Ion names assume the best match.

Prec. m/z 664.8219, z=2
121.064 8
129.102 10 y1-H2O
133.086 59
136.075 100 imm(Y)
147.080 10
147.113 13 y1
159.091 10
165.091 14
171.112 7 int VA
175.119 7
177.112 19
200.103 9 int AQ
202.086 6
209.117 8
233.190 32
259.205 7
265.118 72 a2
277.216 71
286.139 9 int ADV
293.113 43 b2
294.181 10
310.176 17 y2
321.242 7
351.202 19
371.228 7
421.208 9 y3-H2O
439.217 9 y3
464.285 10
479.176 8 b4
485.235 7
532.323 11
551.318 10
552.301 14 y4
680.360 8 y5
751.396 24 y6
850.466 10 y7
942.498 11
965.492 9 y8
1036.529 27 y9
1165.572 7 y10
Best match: YEADVAQLEYK (near certain, 99%)
Chemical formula: C60H89N13O21
Calculated mass: 1327.6296 Da
Precursor mass error: -0.3 ppm
Explained intensity: 54%
Taxon: Homo sapiens
Order not fixed by the main ion series: none

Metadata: The sample was prepared from Homo sapiens. Experimental condition: clinical group: histologically normal; time: adult; material: B cells; extract: basic reversed-phase peptide fractionation; method: basic reversed-phase fractionation, LTQ Orbitrap Elite; fraction: 21. Fragmented by HCD.